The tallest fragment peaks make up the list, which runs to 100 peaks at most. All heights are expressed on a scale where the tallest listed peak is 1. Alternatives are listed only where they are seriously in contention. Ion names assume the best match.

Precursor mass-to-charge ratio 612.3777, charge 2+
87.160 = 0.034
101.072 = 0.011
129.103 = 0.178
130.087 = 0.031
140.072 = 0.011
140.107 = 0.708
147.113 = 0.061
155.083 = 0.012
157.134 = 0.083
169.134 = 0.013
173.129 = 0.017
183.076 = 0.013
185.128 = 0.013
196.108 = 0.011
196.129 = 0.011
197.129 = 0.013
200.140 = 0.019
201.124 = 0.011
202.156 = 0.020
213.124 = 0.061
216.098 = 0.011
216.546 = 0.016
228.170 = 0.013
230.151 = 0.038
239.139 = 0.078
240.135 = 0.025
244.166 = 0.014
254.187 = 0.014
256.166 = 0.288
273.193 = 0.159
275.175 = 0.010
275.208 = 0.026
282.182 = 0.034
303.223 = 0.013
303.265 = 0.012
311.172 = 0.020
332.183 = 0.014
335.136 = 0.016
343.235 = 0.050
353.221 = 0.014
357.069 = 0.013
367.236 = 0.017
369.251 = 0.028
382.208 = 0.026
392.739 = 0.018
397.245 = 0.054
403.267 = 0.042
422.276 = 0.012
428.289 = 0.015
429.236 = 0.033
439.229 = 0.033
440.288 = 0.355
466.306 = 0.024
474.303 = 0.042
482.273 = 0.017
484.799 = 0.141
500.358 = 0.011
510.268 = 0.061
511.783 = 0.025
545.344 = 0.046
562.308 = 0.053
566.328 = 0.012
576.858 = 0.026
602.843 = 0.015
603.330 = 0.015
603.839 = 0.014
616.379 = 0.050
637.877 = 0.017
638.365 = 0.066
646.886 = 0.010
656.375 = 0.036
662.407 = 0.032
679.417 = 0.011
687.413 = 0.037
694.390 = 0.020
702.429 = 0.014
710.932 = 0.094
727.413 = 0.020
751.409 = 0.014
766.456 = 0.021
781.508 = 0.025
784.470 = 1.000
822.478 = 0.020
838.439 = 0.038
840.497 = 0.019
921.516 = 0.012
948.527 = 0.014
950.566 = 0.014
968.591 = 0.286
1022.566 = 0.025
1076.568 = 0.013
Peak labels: 129.10: y1-H2O | 130.09: y1-NH3 | 147.11: y1 | 200.14: internal AK | 228.17: a2 | 239.14: b2-NH3 | 240.14: internal PAA | 254.19: internal K[Propionyl]P-CO | 256.17: b2 | 275.21: y2 | 282.18: internal K[Propionyl]P | 311.17: internal PAAA | 353.22: internal K[Propionyl]PA | 369.25: internal K[Propionyl]K[Propionyl] | 382.21: internal PAAAA | 392.74: y9^2+ | 403.27: y4 | 422.28: b3-H2O | 439.23: internal PAAAAG | 440.29: b3 | 466.31: internal K[Propionyl]K[Propionyl]P | 474.30: y5 | 484.80: y10^2+ | 545.34: y6 | 576.86: y11^2+ | 616.38: y7 | 679.42: b6 | 687.41: y8 | 784.47: y9 | 968.59: y10
Possible peptides:
1) AK[Propionyl]K[Propionyl]PAAAAGAKK 90%
Mods: propionylation on K2 and propionylation on K3; Molecular formula: C55H98N16O15; Monoisotopic mass: 1222.7398 Da; Mass error: +0.9 ppm; Explained intensity: 57%; Bonds covered: 10 of 11; Source protein: Histone H1.4 (H1-4, P10412); Order not shown by the fragments: G9-A10

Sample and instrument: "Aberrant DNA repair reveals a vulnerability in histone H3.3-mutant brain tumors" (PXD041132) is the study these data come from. Source organism: Homo sapiens. The sample: strain: U2OS; material: cells (histone gel bands from total extract). Cleavage enzyme: trypsin. Measured on Q Exactive HF (HCD).